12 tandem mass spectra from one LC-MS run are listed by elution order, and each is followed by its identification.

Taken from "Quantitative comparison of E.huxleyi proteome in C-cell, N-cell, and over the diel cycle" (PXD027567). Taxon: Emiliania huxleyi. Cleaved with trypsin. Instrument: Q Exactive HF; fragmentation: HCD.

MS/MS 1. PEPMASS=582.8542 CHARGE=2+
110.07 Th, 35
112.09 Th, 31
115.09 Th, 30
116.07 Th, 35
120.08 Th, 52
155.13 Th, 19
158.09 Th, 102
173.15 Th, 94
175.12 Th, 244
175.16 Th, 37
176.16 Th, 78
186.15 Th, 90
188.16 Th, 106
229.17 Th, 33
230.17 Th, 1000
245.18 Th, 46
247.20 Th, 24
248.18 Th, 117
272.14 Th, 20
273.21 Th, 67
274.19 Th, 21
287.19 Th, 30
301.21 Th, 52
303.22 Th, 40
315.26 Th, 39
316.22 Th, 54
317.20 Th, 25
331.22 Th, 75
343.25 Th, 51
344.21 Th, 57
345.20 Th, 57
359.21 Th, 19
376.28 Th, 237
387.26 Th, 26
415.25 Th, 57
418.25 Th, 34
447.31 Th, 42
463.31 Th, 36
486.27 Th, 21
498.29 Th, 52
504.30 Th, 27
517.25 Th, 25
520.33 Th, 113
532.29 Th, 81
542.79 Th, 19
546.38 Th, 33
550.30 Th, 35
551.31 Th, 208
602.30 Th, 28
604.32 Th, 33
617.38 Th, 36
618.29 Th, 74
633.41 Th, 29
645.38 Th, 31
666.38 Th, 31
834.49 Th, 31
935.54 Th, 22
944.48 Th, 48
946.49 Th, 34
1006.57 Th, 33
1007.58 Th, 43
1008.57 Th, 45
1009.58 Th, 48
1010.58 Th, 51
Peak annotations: tag ion = 230.17, a(1) = 303.22, b(1) = 331.22, y(1) = 376.28, b(2) = 418.25, y(2) = 463.31, a(3) = 504.30, y(3) = 520.33, b(3) = 532.29, a(4) = 617.38, y(4) = 633.41, b(4) = 645.38, y(6) = 834.49
Interpretation: [TMT6plex]-TSNIGSK[TMT6plex]
ID confidence: near certain, 99%
PTMs: a TMT 6/10/11-plex tag on the N-terminus and a TMT 6/10/11-plex tag on K7 | Bonds covered: 6 of 6

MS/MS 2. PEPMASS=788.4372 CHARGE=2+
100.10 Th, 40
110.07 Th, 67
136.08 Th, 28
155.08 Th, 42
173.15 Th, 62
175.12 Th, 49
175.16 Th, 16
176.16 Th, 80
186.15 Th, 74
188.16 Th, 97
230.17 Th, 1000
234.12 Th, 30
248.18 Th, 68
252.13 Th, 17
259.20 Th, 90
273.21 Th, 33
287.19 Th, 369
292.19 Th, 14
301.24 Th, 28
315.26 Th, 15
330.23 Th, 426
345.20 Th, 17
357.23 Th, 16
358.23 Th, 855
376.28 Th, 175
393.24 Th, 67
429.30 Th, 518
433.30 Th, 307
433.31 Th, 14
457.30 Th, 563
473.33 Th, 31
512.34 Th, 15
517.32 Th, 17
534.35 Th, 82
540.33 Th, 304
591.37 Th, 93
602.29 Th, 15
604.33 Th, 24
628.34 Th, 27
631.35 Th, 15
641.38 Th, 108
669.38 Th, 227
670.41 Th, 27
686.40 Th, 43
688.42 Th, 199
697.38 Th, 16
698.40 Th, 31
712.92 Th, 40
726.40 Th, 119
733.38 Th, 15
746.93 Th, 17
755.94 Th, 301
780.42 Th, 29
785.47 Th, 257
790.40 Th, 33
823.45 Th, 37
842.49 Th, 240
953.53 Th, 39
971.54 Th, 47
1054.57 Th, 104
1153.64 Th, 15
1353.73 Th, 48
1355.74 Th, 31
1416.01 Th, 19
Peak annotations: internal-GP = 155.08, tag ion = 230.17, internal-GPP = 252.13, a(1) = 259.20, b(1) = 287.19, a(2) = 330.23, b(2) = 358.23, y(1) = 376.28, y(6)^2 = 393.24, a(3) = 429.30, y(2) = 433.30, b(3) = 457.30, y(3)-NH3 = 517.32, y(3) = 534.35, b(4)-CH4SO = 540.33, y(4) = 591.37, b(4) = 604.33, b(5)-CH4SO = 669.38, y(5)-H2O = 670.41, y(5) = 688.42, b(6)-CH4SO = 726.40, b(5) = 733.38, prec-CH4SO^2 = 755.94, y(6) = 785.47, b(6) = 790.40, b(7)-CH4SO = 823.45, y(7) = 842.49, y(8)-H2O = 953.53, y(8) = 971.54, y(9)-CH4SO = 1054.57, y(10)-CH4SO = 1153.64
Interpretation: [TMT6plex]-GAVM[Oxidation]EGPPGTGK[TMT6plex] at M+1
ID confidence: near certain, 99%
PTMs: a TMT 6/10/11-plex tag on the N-terminus, oxidation on M4 and a TMT 6/10/11-plex tag on K12 | Bonds covered: 11 of 11

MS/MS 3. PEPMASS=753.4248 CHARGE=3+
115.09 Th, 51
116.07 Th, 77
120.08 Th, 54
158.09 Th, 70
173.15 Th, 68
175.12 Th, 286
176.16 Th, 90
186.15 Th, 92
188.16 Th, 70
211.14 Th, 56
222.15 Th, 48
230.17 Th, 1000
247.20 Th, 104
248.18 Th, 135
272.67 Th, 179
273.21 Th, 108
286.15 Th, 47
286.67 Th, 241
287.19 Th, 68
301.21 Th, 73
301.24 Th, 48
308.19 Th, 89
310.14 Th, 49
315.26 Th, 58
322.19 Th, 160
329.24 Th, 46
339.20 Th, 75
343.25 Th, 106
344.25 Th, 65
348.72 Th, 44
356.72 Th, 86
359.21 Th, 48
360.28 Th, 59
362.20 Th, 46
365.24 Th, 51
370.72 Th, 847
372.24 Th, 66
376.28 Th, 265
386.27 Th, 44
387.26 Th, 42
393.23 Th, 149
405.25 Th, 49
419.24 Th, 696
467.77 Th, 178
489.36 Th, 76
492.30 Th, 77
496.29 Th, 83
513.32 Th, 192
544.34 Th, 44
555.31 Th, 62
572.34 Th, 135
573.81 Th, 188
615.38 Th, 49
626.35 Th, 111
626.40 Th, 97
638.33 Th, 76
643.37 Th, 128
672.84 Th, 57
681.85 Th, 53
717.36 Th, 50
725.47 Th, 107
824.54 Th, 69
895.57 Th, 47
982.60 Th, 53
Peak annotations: y(1)-NH3 = 158.09, y(1) = 175.12, internal-LP = 211.14, b(2)^2 = 222.15, tag ion = 230.17, y(2)-NH3 = 286.15, b(3)^2 = 286.67, internal-PPD = 310.14, b(4)^2 = 322.19, internal-PLQ = 339.20, b(5)-NH3^2 = 362.20, b(5)^2 = 370.72, b(1) = 386.27, b(6)^2 = 419.24, b(7)^2 = 467.77, y(4)-NH3 = 496.29, y(4) = 513.32, a(3) = 544.34, b(3)-NH3 = 555.31, b(3) = 572.34, b(9)^2 = 573.81, a(4) = 615.38, b(4)-NH3 = 626.35, y(5) = 626.40, b(10)^2 = 638.33, b(4) = 643.37, b(11)-H2O^2 = 672.84, b(11)^2 = 681.85, b(12)^2 = 717.36, y(6) = 725.47, y(7) = 824.54, y(8) = 895.57, y(9) = 982.60
Interpretation: [TMT6plex]-RGEAPPPPDESAVVLPLQR at M+1
ID confidence: near certain, 99%
PTMs: a TMT 6/10/11-plex tag on the N-terminus | Bonds covered: 15 of 18

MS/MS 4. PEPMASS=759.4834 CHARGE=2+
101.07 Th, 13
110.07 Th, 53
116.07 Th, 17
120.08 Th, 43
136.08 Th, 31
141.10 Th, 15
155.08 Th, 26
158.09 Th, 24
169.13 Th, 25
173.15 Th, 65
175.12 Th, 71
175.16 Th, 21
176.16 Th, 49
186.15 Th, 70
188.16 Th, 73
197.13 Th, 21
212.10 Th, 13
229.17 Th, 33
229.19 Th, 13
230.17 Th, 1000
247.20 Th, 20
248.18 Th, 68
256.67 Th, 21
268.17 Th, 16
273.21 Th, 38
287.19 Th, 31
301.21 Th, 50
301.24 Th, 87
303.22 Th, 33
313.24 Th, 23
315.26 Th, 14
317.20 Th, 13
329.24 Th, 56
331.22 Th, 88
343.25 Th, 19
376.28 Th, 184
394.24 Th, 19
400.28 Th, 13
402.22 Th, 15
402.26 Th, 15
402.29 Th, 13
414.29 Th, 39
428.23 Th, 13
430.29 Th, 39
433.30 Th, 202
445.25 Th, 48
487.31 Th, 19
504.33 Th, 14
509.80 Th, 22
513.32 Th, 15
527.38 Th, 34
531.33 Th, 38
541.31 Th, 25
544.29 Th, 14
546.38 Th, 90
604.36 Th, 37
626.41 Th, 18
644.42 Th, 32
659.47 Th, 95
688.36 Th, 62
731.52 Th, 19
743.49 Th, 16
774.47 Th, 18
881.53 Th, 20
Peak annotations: tag ion = 230.17, a(1) = 303.22, b(1) = 331.22, y(1) = 376.28, a(2) = 402.29, b(2) = 430.29, b(3)-H2O = 513.32, b(3) = 531.33, y(4) = 604.36, b(4)-H2O = 626.41, b(4) = 644.42, b(5) = 743.49, y(6) = 774.47
Interpretation: [TMT6plex]-TVTLVAVGGNK[TMT6plex] at M+1
ID confidence: near certain, 98%
PTMs: a TMT 6/10/11-plex tag on the N-terminus and a TMT 6/10/11-plex tag on K11 | Bonds covered: 7 of 10

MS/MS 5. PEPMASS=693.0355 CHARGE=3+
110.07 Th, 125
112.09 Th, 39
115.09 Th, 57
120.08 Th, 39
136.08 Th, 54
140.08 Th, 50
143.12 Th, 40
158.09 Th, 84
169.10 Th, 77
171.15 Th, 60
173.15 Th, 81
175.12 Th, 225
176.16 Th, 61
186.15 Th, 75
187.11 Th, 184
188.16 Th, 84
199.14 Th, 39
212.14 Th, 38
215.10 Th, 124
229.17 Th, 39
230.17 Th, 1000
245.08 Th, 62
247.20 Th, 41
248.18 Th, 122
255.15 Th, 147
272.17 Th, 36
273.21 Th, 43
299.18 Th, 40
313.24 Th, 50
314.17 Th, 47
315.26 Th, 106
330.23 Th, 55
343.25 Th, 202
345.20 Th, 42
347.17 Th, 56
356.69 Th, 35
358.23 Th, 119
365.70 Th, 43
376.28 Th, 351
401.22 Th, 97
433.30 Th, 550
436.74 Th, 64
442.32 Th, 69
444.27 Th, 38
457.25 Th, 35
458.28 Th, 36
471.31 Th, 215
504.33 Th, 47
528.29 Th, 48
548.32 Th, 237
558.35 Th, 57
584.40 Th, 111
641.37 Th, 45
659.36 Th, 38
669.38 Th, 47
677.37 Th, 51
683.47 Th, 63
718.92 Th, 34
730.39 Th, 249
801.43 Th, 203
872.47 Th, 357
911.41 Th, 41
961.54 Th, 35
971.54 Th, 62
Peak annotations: tag ion = 230.17, internal-VVD = 314.17, a(1) = 315.26, b(1) = 343.25, y(1) = 376.28, y(2) = 433.30, b(2) = 471.31, y(3) = 548.32, b(3) = 558.35, y(4)-H2O = 659.36, y(4) = 677.37, b(5) = 730.39, b(6) = 801.43, b(7) = 872.47, b(8) = 971.54
Interpretation: [TMT6plex]-LQSGDAAVVDVDEN[Deamidated]GK[TMT6plex] at M+1
ID confidence: very likely, 90%
PTMs: a TMT 6/10/11-plex tag on the N-terminus, deamidation on N14 and a TMT 6/10/11-plex tag on K16 | Bonds covered: 11 of 15

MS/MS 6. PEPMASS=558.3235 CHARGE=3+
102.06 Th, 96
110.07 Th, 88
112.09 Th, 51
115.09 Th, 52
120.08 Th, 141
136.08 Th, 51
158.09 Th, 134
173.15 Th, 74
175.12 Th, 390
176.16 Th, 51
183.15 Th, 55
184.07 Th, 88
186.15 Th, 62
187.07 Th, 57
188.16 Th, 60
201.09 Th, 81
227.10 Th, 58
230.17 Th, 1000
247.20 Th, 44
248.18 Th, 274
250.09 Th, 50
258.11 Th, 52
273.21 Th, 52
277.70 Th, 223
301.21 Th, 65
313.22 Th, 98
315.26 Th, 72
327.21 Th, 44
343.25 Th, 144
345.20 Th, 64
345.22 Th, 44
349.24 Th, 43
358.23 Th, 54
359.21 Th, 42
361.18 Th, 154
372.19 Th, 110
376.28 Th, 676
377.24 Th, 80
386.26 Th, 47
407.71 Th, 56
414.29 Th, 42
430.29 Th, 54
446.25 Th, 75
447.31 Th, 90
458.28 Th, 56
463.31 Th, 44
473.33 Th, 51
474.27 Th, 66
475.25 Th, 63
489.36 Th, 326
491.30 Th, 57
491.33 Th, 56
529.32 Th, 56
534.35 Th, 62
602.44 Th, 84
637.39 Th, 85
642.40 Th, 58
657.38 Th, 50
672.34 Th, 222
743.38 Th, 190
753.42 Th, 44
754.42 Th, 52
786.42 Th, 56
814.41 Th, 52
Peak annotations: Imm-E = 102.06, tag ion = 230.17, internal-AEG = 258.11, b(1) = 345.20, y(1) = 376.28, b(2) = 446.25, y(2) = 489.36, y(3) = 602.44, b(4) = 672.34, b(5) = 743.38, a(6) = 786.42, b(6) = 814.41
Interpretation: [TMT6plex]-DTPEAAEGALLK[TMT6plex]
ID confidence: near certain, 99%
PTMs: a TMT 6/10/11-plex tag on the N-terminus and a TMT 6/10/11-plex tag on K12 | Bonds covered: 8 of 11

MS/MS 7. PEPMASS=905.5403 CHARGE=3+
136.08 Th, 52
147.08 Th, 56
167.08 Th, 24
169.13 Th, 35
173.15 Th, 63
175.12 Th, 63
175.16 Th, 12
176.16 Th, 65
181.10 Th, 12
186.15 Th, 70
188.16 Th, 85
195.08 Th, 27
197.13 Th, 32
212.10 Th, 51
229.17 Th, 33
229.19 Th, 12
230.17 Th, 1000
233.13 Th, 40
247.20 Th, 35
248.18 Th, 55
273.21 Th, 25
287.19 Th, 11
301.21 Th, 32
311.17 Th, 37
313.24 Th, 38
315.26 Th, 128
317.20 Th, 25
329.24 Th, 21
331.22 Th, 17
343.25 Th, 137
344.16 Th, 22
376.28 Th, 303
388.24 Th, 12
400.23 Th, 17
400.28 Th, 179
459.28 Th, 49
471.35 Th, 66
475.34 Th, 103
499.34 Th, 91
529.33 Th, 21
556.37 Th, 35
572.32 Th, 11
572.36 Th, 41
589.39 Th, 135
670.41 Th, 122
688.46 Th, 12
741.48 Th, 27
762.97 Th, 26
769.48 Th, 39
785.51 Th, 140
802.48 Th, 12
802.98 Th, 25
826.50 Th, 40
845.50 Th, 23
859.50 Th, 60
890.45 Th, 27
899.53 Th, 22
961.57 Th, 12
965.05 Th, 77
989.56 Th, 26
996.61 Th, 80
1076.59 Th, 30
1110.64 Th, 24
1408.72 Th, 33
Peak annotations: Imm-Y = 136.08, internal-PV-CO = 169.13, internal-PV = 197.13, internal-NP = 212.10, tag ion = 230.17, internal-NPV = 311.17, a(1) = 315.26, b(1) = 343.25, y(1) = 376.28, b(2) = 400.28, a(3) = 471.35, y(2) = 475.34, b(3) = 499.34, internal-GK[TMT6plex]N = 529.33, b(4) = 556.37, y(3)-NH3 = 572.36, y(3) = 589.39, b(5) = 670.41, y(4) = 688.46, a(6) = 741.48, y(10)^2 = 762.97, b(6) = 769.48, y(5) = 785.51, b(12)^2 = 802.48, b(12)^2+i = 802.98, b(7) = 826.50, b(13)^2 = 859.50, prec-NH3^3 = 899.53, a(8) = 961.57, b(15)^2 = 965.05, b(8) = 989.56, y(7) = 996.61, b(9) = 1076.59, y(8) = 1110.64
Interpretation: [TMT6plex]-IGVGNVGYSIGK[TMT6plex]NPNPVNVK[TMT6plex] at M+1
ID confidence: near certain, 99%
PTMs: a TMT 6/10/11-plex tag on the N-terminus, a TMT 6/10/11-plex tag on K12 and a TMT 6/10/11-plex tag on K20 | Bonds covered: 17 of 19

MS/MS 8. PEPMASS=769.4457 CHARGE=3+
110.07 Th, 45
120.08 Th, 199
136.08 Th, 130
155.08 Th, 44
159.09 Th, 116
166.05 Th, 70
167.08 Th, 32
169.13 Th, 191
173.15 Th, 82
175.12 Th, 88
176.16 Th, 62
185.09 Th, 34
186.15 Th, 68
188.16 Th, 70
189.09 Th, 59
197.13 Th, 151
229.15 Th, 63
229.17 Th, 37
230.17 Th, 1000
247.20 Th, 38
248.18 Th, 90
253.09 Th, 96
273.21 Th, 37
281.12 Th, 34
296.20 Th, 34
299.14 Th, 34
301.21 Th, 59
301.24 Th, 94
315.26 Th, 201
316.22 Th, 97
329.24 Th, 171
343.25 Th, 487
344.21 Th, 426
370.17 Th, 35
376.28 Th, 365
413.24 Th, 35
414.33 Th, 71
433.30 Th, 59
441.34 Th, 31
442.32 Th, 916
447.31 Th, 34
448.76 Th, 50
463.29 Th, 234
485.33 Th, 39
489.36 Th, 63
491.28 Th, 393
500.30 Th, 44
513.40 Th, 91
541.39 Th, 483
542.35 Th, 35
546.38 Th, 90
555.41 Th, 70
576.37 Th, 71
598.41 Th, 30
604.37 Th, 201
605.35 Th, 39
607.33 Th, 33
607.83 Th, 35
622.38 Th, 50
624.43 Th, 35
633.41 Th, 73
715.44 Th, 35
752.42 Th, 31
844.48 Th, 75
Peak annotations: Imm-Y = 136.08, tag ion = 230.17, internal-PSN-H2O = 281.12, internal-PVV = 296.20, internal-PSN = 299.14, a(1) = 301.24, b(1) = 329.24, internal-PSNA = 370.17, y(1) = 376.28, a(2) = 414.33, b(2) = 442.32, y(2) = 489.36, y(3) = 546.38, b(3) = 555.41, y(4) = 633.41, b(4) = 715.44, b(5) = 844.48
Interpretation: [TMT6plex]-VLLC[Carbamidomethyl]EPSNAPVVYSGIK[TMT6plex] at M+2
ID confidence: near certain, 99%
PTMs: a TMT 6/10/11-plex tag on the N-terminus, carbamidomethylation on C4 and a TMT 6/10/11-plex tag on K17 | Bonds covered: 9 of 16

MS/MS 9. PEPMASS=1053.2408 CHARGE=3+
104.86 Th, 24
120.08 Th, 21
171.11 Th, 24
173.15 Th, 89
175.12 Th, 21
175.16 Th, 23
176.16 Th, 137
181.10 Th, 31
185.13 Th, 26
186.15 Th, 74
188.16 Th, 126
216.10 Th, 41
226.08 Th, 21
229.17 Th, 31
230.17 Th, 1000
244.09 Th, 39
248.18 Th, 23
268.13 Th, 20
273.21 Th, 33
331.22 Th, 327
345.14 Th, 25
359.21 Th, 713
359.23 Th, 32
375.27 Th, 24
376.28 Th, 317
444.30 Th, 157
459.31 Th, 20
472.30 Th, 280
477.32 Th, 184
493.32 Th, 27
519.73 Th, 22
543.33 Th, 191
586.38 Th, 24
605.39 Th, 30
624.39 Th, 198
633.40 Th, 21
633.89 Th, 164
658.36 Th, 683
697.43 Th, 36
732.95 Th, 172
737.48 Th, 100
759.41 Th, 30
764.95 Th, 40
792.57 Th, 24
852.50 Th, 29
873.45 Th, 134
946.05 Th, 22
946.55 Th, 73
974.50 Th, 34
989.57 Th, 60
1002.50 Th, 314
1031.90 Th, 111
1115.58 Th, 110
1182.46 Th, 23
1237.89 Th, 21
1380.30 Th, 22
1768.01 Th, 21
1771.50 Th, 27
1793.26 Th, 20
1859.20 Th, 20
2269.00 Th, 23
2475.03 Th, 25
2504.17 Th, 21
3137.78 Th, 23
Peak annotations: Imm-F = 120.08, internal-IA = 185.13, internal-TN = 216.10, internal-NE-H2O = 226.08, tag ion = 230.17, internal-NE = 244.09, a(1) = 331.22, internal-TNE = 345.14, b(1) = 359.21, y(1) = 376.28, a(2) = 444.30, y(2)-H2O = 459.31, b(2) = 472.30, y(2) = 477.32, b(3) = 543.33, internal-K[TMT6plex]DI = 586.38, y(6)^2 = 605.39, y(3) = 624.39, b(4) = 658.36, y(9)-CH4SO^2 = 732.95, y(4) = 737.48, b(5) = 759.41, y(9)^2 = 764.95, y(5) = 852.50, b(6) = 873.45, a(7) = 974.50, b(7) = 1002.50, b(8) = 1115.58
Interpretation: [TMT6plex]-EIADTNEISPTLDATM[Oxidation]K[TMT6plex]DIFTK[TMT6plex] at M+1
ID confidence: near certain, 99%
PTMs: a TMT 6/10/11-plex tag on the N-terminus, oxidation on M16, a TMT 6/10/11-plex tag on K17 and a TMT 6/10/11-plex tag on K22 | Bonds covered: 15 of 21

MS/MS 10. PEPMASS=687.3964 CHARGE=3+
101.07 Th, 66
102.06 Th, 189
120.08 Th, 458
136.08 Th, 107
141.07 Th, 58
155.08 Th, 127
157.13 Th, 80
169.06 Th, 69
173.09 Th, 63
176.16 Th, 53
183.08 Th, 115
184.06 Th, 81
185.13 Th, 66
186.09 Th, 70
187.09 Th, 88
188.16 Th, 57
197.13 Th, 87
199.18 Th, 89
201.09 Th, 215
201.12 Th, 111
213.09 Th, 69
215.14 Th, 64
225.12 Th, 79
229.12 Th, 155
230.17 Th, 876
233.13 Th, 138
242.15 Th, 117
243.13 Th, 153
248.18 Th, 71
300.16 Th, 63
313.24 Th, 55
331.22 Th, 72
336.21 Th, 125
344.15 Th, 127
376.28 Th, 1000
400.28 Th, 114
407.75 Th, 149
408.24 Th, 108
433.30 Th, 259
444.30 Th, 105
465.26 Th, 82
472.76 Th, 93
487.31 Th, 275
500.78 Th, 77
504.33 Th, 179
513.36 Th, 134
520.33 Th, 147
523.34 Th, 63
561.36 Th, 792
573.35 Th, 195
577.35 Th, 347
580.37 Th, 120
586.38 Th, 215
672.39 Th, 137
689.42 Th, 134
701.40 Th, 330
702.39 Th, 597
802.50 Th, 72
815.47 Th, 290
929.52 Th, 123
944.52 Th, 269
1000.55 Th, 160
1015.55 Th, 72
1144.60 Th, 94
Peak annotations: Imm-Q = 101.07, Imm-E = 102.06, tag ion = 230.17, b(1) = 331.22, y(1) = 376.28, b(2) = 444.30, y(2)-NH3 = 487.31, y(2) = 504.33, y(3) = 561.36, b(3) = 573.35, y(4)-NH3 = 672.39, y(4) = 689.42, b(4) = 702.39, y(5) = 802.50, b(5) = 815.47, b(6) = 944.52, b(7) = 1015.55, b(8) = 1144.60
Interpretation: [TMT6plex]-TLEEIEAEILQGQK[TMT6plex] at M+1
ID confidence: near certain, 99%
PTMs: a TMT 6/10/11-plex tag on the N-terminus and a TMT 6/10/11-plex tag on K14 | Bonds covered: 13 of 13

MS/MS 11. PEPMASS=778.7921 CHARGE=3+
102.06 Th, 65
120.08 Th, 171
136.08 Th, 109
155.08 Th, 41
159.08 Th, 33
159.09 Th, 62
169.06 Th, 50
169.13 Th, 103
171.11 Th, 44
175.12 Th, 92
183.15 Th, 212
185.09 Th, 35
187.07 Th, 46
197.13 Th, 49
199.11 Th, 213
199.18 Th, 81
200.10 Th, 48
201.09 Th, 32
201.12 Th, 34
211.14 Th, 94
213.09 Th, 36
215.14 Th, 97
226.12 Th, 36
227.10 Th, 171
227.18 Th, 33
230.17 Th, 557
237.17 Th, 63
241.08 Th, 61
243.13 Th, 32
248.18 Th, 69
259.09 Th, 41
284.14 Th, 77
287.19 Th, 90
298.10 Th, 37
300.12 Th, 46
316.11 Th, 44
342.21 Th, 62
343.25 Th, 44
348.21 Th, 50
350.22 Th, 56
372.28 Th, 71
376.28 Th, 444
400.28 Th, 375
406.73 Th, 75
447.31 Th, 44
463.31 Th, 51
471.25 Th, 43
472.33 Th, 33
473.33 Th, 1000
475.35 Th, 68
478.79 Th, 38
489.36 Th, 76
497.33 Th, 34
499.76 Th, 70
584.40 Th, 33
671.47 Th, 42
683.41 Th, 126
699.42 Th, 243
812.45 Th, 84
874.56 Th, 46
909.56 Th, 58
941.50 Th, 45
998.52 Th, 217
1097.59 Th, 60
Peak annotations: Imm-E = 102.06, internal-EG-CO = 159.08, Imm-W = 159.09, internal-EG-H2O = 169.06, internal-TP-CO = 171.11, internal-LP-CO = 183.15, internal-EG = 187.07, internal-IT-H2O = 197.13, internal-TP = 199.11, internal-LI-CO = 199.18, internal-LP = 211.14, internal-IT = 215.14, internal-PE = 227.10, internal-LI = 227.18, tag ion = 230.17, y(2)^2 = 237.17, internal-EE-H2O = 241.08, internal-EE = 259.09, internal-PW = 284.14, b(1) = 287.19, internal-EEG-H2O = 298.10, internal-EEG = 316.11, y(4)^2 = 350.22, a(2) = 372.28, y(1) = 376.28, b(2) = 400.28, y(2) = 473.33, b(3) = 497.33, b(4) = 683.41, y(4) = 699.42, b(5) = 812.45, y(6) = 909.56, b(6) = 941.50, b(7) = 998.52, b(8) = 1097.59
Interpretation: [TMT6plex]-GLPWEEGVLITPLPEPK[TMT6plex] at M+1
ID confidence: near certain, 99%
PTMs: a TMT 6/10/11-plex tag on the N-terminus and a TMT 6/10/11-plex tag on K17 | Bonds covered: 12 of 16

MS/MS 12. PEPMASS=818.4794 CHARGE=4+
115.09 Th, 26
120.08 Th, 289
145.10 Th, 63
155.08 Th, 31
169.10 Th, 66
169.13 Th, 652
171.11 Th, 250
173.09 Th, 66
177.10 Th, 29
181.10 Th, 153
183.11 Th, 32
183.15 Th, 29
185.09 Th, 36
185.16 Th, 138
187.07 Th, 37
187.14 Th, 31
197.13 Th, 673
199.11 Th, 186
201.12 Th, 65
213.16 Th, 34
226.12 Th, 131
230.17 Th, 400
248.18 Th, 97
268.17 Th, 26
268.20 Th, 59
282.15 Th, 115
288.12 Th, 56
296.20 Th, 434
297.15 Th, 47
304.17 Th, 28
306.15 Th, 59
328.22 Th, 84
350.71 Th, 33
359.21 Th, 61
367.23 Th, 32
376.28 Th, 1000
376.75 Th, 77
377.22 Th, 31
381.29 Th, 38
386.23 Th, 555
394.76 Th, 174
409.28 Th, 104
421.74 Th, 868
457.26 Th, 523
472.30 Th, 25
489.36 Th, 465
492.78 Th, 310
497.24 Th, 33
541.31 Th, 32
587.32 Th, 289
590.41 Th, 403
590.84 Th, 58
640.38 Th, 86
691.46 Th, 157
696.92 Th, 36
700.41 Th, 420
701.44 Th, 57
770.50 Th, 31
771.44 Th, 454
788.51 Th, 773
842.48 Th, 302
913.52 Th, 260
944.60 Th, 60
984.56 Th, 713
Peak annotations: Imm-F = 120.08, internal-AT-CO = 145.10, internal-AT-H2O = 155.08, internal-AP = 169.10, internal-PV-CO = 169.13, internal-VA = 171.11, internal-AT = 173.09, internal-PT-H2O = 181.10, internal-VT-H2O = 183.11, internal-VI-CO = 185.16, internal-AD = 187.07, internal-PV = 197.13, internal-PT = 199.11, internal-VT = 201.12, internal-VI = 213.16, tag ion = 230.17, internal-APV = 268.17, internal-TAD = 288.12, internal-PVV = 296.20, internal-GFV = 304.17, internal-TGF = 306.15, b(1) = 359.21, internal-APVV = 367.23, y(1) = 376.28, y(5)^2 = 394.76, internal-PVVI = 409.28, b(2) = 472.30, y(2) = 489.36, b(3) = 587.32, y(3) = 590.41, y(4) = 691.46, b(4) = 700.41, y(5)-H2O = 770.50, b(5) = 771.44, y(5) = 788.51, b(6) = 842.48, b(7) = 913.52, y(7) = 944.60, b(8) = 984.56
Interpretation: [TMT6plex]-ELDLAAAAPVVIVTGFVAATADGVPTTLK[TMT6plex] at M+2
ID confidence: near certain, 99%
PTMs: a TMT 6/10/11-plex tag on the N-terminus and a TMT 6/10/11-plex tag on K29 | Bonds covered: 14 of 28